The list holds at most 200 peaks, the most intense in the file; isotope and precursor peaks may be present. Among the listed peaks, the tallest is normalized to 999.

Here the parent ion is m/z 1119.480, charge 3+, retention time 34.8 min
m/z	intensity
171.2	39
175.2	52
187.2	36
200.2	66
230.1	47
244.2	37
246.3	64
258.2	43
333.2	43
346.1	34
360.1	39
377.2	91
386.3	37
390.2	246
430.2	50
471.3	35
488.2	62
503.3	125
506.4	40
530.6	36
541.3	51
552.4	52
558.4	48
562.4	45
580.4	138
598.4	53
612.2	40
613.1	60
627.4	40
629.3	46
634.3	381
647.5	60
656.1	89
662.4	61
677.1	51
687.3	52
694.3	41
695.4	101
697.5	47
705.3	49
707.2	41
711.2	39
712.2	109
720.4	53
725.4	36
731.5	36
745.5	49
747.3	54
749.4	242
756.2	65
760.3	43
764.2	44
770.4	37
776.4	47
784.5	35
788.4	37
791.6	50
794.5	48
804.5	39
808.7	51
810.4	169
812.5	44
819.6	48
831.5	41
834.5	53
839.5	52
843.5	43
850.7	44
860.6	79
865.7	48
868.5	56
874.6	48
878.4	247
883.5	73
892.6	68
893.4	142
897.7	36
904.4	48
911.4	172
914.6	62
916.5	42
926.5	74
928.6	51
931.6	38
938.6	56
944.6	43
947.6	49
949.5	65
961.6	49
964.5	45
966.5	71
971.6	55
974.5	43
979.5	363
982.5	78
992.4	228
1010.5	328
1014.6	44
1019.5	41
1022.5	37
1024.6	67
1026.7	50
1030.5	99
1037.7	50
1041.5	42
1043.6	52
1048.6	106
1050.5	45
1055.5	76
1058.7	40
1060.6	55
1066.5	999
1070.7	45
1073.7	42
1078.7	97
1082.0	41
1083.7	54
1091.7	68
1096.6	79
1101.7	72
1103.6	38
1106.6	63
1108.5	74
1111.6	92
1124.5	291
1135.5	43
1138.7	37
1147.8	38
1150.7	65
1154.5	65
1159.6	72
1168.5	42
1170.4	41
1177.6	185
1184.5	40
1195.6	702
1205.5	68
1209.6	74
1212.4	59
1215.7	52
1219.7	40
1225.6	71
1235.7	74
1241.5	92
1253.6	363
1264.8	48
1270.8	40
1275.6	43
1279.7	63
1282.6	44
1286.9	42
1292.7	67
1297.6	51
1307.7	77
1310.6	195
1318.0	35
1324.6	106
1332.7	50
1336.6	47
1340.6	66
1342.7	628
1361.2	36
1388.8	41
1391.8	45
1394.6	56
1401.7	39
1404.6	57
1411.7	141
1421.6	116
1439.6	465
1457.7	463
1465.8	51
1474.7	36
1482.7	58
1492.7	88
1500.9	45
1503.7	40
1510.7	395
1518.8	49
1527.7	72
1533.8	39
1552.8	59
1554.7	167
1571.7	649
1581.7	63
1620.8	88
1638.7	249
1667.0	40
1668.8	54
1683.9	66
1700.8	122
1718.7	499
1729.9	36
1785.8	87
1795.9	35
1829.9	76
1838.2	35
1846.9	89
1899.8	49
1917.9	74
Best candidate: VVDEHN(+0.98)DTVNEGEAQFNDFESTEDMLGSAR (confidence 95%)
Chemical formula: C138H206N38O58S
Monoisotopic mass: 3355.4059 Da
Share of listed intensity explained: 55%
Bonds covered: 24 of 29
Measured neutral mass: 3355.418 Da
Order taken from the database: V1-H5, S28-A29
Ions assigned: y1 (175.2), y3 (333.2), y4 (390.2), y5 (503.3), y6 (634.3), y7 (749.4), y8 (878.4), y9 (979.5), y10 (1066.5), y11 (1195.6), y12 (1342.7), y13 (1457.7), y14 (1571.7), y15 (1718.7), y16 (1846.9), y17 (1917.9), b5 (580.4), b6 (695.4), b7 (810.4), b8 (911.4), b9 (1010.5), b10 (1124.5), b11 (1253.6), b12 (1310.6), b12²⁺ (656.1), b13 (1439.6), b14 (1510.7), b15 (1638.7), b16 (1785.8), b17 (1899.8), y10-H2O (1048.6), y11-H2O (1177.6), y12-H2O (1324.6), y14-NH3 (1554.7), y15-H2O (1700.8), b9-H2O (992.4), b13-H2O (1421.6), b14-H2O (1492.7), a2 (171.2), a13 (1411.7), b16²⁺ or b8-H2O (893.4)

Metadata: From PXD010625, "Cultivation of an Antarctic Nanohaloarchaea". Sample details: run type: fraction series; organism: Candidatus Nanohaloarchaeum antarcticus with Halorubrum lacusprofundi (enrichment co-culture); material: cells (whole cell protein extract); extract: SDS-PAGE gel slice, in-gel trypsin digest; fraction: gel slice below 52 kDa. Protease used: trypsin. Recorded on Orbitrap Fusion Lumos. Fragments were measured at unit resolution, so match them within 0.5 m/z.